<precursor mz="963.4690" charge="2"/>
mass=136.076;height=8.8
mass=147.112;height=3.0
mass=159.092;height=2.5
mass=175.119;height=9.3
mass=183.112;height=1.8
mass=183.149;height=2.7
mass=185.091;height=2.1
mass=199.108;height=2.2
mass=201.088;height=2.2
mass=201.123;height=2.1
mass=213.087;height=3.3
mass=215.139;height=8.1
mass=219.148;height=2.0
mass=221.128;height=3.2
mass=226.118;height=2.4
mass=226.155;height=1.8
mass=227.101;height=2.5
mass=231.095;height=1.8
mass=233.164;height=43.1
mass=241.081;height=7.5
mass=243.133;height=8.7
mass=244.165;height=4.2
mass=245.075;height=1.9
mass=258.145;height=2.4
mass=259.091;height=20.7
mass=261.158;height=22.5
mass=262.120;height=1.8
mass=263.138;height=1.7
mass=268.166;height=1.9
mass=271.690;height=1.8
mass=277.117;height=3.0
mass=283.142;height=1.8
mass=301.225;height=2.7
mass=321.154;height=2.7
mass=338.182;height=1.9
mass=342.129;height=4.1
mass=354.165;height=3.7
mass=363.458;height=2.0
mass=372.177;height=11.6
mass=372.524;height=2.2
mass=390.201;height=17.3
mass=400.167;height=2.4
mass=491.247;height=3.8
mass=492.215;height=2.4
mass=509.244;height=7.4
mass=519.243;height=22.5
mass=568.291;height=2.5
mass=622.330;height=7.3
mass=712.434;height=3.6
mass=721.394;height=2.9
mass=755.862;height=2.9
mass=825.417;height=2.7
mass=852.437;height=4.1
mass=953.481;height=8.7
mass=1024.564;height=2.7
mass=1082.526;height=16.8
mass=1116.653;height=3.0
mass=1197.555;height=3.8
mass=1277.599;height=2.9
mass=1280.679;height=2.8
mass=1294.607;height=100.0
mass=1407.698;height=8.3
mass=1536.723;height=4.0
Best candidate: FIEEIPDETMVIGNYR
Confidence: firm
Mods: none | Theoretical neutral mass: 1924.9241 Da | Error: -0.3 ppm | Explained intensity: 82% | Measured neutral mass: 1924.923 Da | Order not shown by the fragments: F1-I2, G13-N14
Ions assigned:
mass=136.076;height=8.8 "imm. Y"
mass=147.112;height=3.0 "unassigned"
mass=159.092;height=2.5 "unassigned"
mass=175.119;height=9.3 "y1"
mass=183.112;height=1.8 "unassigned"
mass=183.149;height=2.7 "unassigned"
mass=185.091;height=2.1 "PD-28 internal"
mass=199.108;height=2.2 "unassigned"
mass=201.088;height=2.2 "unassigned"
mass=201.123;height=2.1 "unassigned"
mass=213.087;height=3.3 "PD internal"
mass=215.139;height=8.1 "IE-28 internal"
mass=219.148;height=2.0 "unassigned"
mass=221.128;height=3.2 "unassigned"
mass=226.118;height=2.4 "unassigned"
mass=226.155;height=1.8 "unassigned"
mass=227.101;height=2.5 "unassigned"
mass=231.095;height=1.8 "ET internal"
mass=233.164;height=43.1 "a2"
mass=241.081;height=7.5 "EE-18 internal"
mass=243.133;height=8.7 "IE internal"
mass=244.165;height=4.2 "unassigned"
mass=245.075;height=1.9 "DE internal"
mass=258.145;height=2.4 "unassigned"
mass=259.091;height=20.7 "EE internal"
mass=261.158;height=22.5 "b2"
mass=262.120;height=1.8 "unassigned"
mass=263.138;height=1.7 "unassigned"
mass=268.166;height=1.9 "unassigned"
mass=271.690;height=1.8 "unassigned"
mass=277.117;height=3.0 "unassigned"
mass=283.142;height=1.8 "unassigned"
mass=301.225;height=2.7 "unassigned"
mass=321.154;height=2.7 "y2-17"
mass=338.182;height=1.9 "y2"
mass=342.129;height=4.1 "PDE internal"
mass=354.165;height=3.7 "IEE-18 internal"
mass=363.458;height=2.0 "unassigned"
mass=372.177;height=11.6 "IEE internal"
mass=372.524;height=2.2 "unassigned"
mass=390.201;height=17.3 "b3"
mass=400.167;height=2.4 "unassigned"
mass=491.247;height=3.8 "a4"
mass=492.215;height=2.4 "y4-17"
mass=509.244;height=7.4 "y4"
mass=519.243;height=22.5 "b4"
mass=568.291;height=2.5 "unassigned"
mass=622.330;height=7.3 "y5"
mass=712.434;height=3.6 "unassigned"
mass=721.394;height=2.9 "y6"
mass=755.862;height=2.9 "unassigned"
mass=825.417;height=2.7 "unassigned"
mass=852.437;height=4.1 "y7"
mass=953.481;height=8.7 "y8"
mass=1024.564;height=2.7 "unassigned"
mass=1082.526;height=16.8 "y9"
mass=1116.653;height=3.0 "unassigned"
mass=1197.555;height=3.8 "y10"
mass=1277.599;height=2.9 "unassigned"
mass=1280.679;height=2.8 "unassigned"
mass=1294.607;height=100.0 "y11"
mass=1407.698;height=8.3 "y12"
mass=1536.723;height=4.0 "y13"

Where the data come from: The sample was taken from Homo sapiens. Ion dissociation was performed by HCD.